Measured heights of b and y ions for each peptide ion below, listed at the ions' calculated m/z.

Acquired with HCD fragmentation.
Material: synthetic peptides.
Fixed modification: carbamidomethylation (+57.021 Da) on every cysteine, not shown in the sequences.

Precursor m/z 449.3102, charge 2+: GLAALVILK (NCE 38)
147.1128 | 50% "y1"
171.1128 | 100% "b2"
242.1499 | 45% "b3"
260.1969 | 88% "y2"
313.1870 | 9% "b4"
373.2809 | 48% "y3"
472.3493 | 20% "y4"
585.4334 | 17% "y5"
656.4705 | 12% "y6"
727.5076 | 16% "y7"

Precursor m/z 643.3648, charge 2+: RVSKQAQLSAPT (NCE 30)
120.0655 | 1% "y1"
217.1183 | 100% "y2"
256.1768 | 2% "b2"
288.1554 | 10% "y3"
335.7034 | 1% "b6++"
343.2088 | 2% "b3"
375.1874 | 1% "y4"
399.7327 | 2% "b7++"
456.2747 | 5% "b8++"
471.3038 | 2% "b4"
488.2715 | 1% "y5"
499.7907 | 4% "b9++"
535.3093 | 23% "b10++"
583.8356 | 5% "b11++"
599.3624 | 3% "b5"
616.3301 | 1% "y6"
670.3995 | 4% "b6"
798.4581 | 6% "b7"
911.5421 | 7% "b8"
998.5742 | 8% "b9"
1069.6113 | 49% "b10"

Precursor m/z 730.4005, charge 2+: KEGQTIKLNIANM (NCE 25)
150.0583 | 10% "y1"
258.1448 | 17% "b2"
264.1013 | 70% "y2"
335.1384 | 22% "y3"
443.2249 | 16% "b4"
448.2224 | 13% "y4"
506.7929 | 10% "b9++"
544.2725 | 15% "b5"
562.2654 | 8% "y5"
563.3350 | 45% "b10++"
598.8535 | 100% "b11++"
655.8750 | 99% "b12++"
657.3566 | 76% "b6"
785.4516 | 24% "b7"
803.4444 | 33% "y7"
898.5356 | 21% "b8"
916.5284 | 11% "y8"
1012.5786 | 24% "b9"
1017.5761 | 18% "y9"
1125.6626 | 29% "b10"
1196.6997 | 48% "b11"
1202.6561 | 22% "y11"
1331.6987 | 16% "y12"

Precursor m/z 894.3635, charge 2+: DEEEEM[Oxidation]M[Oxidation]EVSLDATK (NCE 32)
147.1128 | 14% "y1"
245.0768 | 52% "b2"
248.1605 | 23% "y2"
319.1976 | 29% "y3"
374.1194 | 27% "b3"
434.2245 | 41% "y4"
503.1620 | 10% "b4"
547.3086 | 20% "y5"
578.7648 | 4% "y10++"
632.2046 | 8% "b5"
634.3406 | 100% "y6"
733.4091 | 37% "y7"
779.2400 | 8% "b6"
862.4517 | 30% "y8"
926.2754 | 3% "b7"
1009.4871 | 21% "y9"
1055.3180 | 6% "b8"
1156.5225 | 20% "y10"
1285.5651 | 13% "y11"
1414.6077 | 3% "y12"

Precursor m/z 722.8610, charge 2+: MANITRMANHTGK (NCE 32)
147.1128 | 21% "y1"
204.1343 | 22% "y2"
305.1819 | 49% "y3"
317.1278 | 35% "b3"
442.2408 | 14% "y4"
570.7737 | 13% "b10++"
621.2975 | 24% "b11++"
621.8222 | 9% "y11++"
627.3209 | 9% "y6"
649.8082 | 21% "b12++"
657.3408 | 14% "y12++"
687.3607 | 13% "b6"
889.4382 | 17% "b8"
1003.4812 | 100% "b9"
1015.5102 | 17% "y9"
1140.5400 | 41% "b10"
1241.5878 | 10% "b11"
1242.6372 | 14% "y11"

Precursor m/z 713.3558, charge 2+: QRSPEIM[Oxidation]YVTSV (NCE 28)
118.0863 | 8% "y1"
205.1183 | 53% "y2"
285.1670 | 9% "b2"
306.1660 | 37% "y3"
356.1928 | 7% "b6++"
372.1990 | 8% "b3"
405.2344 | 3% "y4"
429.7105 | 100% "b7++"
511.2422 | 70% "b8++"
560.7764 | 21% "b9++"
568.2977 | 2% "y5"
598.2944 | 24% "b5"
611.3002 | 35% "b10++"
654.8163 | 5% "b11++"
711.3784 | 36% "b6"
858.4138 | 84% "b7"
1021.4772 | 50% "b8"
1054.5126 | 2% "y9"
1120.5455 | 64% "b9"
1221.5933 | 17% "b10"

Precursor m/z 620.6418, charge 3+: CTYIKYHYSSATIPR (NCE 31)
175.1190 | 7% "y1"
262.0856 | 36% "b2"
272.1717 | 18% "y2"
385.2558 | 5% "y3"
425.1489 | 20% "b3"
447.7376 | 2% "y8++"
483.7287 | 16% "b7++"
486.3035 | 21% "y4"
516.2671 | 20% "y9++"
538.2330 | 4% "b4"
557.3406 | 19% "y5"
565.2604 | 11% "b8++"
597.7988 | 16% "y10++"
608.7764 | 6% "b9++"
644.3726 | 49% "y6"
652.2924 | 3% "b10++"
661.8462 | 43% "y11++"
666.3279 | 1% "b5"
687.8110 | 1% "b11++"
718.3882 | 34% "y12++"
731.4046 | 100% "y7"
738.3348 | 1% "b12++"
799.9199 | 60% "y13++"
829.3913 | 4% "b6"
850.4437 | 16% "y14++"
894.4680 | 55% "y8"
966.4502 | 10% "b7"
1031.5269 | 20% "y9"
1194.5902 | 14% "y10"
1322.6852 | 3% "y11"

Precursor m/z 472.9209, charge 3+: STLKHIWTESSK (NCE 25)
147.1128 | 12% "y1"
161.0921 | 25% "y3++"
189.0870 | 27% "b2"
234.1448 | 5% "y2"
276.1372 | 2% "y5++"
284.1661 | 11% "b5++"
302.1711 | 1% "b3"
321.1768 | 16% "y3"
340.7081 | 12% "b6++"
369.1768 | 12% "y6++"
425.7189 | 25% "y7++"
430.2660 | 6% "b4"
433.7478 | 33% "b7++"
450.2195 | 16% "y4"
484.2716 | 9% "b8++"
494.2484 | 29% "y8++"
548.7929 | 7% "b9++"
551.2672 | 100% "y5"
558.2958 | 28% "y9++"
567.3250 | 44% "b5"
592.3090 | 6% "b10++"
614.8379 | 98% "y10++"
635.8250 | 7% "b11++"
665.3617 | 17% "y11++"
680.4090 | 28% "b6"
737.3464 | 70% "y6"
850.4305 | 9% "y7"
866.4883 | 2% "b7"
967.5359 | 1% "b8"
987.4894 | 9% "y8"
1096.5786 | 1% "b9"

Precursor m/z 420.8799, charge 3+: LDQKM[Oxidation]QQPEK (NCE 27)
147.1128 | 33% "y1"
229.1183 | 23% "b2"
373.2082 | 61% "y3"
452.7315 | 25% "y7++"
516.7607 | 32% "y8++"
574.2742 | 100% "y9++"
776.3607 | 22% "y6"

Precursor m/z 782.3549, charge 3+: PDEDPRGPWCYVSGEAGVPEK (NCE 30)
147.1128 | 11% "y1"
187.1077 | 5% "y3++"
213.0870 | 18% "b2"
276.1554 | 8% "y2"
342.1296 | 9% "b3"
373.2082 | 100% "y3"
457.1565 | 35% "b4"
472.2766 | 4% "y4"
525.7356 | 5% "b9++"
529.2980 | 6% "y5"
600.3351 | 10% "y6"
605.7509 | 26% "b10++"
687.2826 | 15% "b11++"
710.3104 | 4% "b6"
729.3777 | 5% "y7"
736.8168 | 4% "b12++"
780.3328 | 4% "b13++"
786.3992 | 17% "y8"
873.4312 | 44% "y9"
944.9542 | 36% "y17++"
972.4996 | 13% "y10"
1050.4640 | 5% "b9"
1066.9889 | 4% "y19++"
1124.5024 | 8% "y20++"
1135.5630 | 8% "y11"
1210.4946 | 5% "b10"
1373.5579 | 4% "b11"

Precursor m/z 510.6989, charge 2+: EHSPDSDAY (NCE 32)
182.0812 | 100% "y1"
253.1183 | 15% "y2"
267.1088 | 26% "b2"
283.6139 | 2% "b5++"
327.1299 | 1% "b6++"
354.1408 | 34% "b3"
384.6434 | 3% "b7++"
566.2205 | 7% "b5"
653.2526 | 4% "b6"
768.2795 | 37% "b7"
839.3166 | 29% "b8"

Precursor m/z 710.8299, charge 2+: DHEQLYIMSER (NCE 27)
175.1190 | 10% "y1"
253.0931 | 100% "b2"
304.1616 | 3% "y2"
382.1357 | 48% "b3"
391.1936 | 12% "y3"
510.1943 | 32% "b4"
522.2341 | 24% "y4"
623.2784 | 29% "b5"
635.3181 | 28% "y5"
653.3165 | 36% "y10++"
786.3417 | 15% "b6"
798.3815 | 61% "y6"
899.4258 | 10% "b7"
911.4655 | 39% "y7"
1030.4662 | 5% "b8"
1039.5240 | 54% "y8"
1117.4983 | 1% "b9"
1168.5667 | 70% "y9"
1246.5409 | 2% "b10"

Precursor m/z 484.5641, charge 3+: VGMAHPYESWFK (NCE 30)
147.1128 | 14% "y1"
157.0972 | 7% "b2"
288.1376 | 1% "b3"
294.1812 | 12% "y2"
478.7292 | 10% "y7++"
480.2605 | 4% "y3"
496.2337 | 2% "b5"
547.2587 | 20% "y8++"
567.2925 | 9% "y4"
582.7773 | 5% "y9++"
648.2975 | 10% "y10++"
676.8082 | 100% "y11++"
696.3351 | 5% "y5"
859.3985 | 10% "y6"
956.4512 | 86% "y7"
1093.5101 | 4% "y8"
1164.5472 | 2% "y9"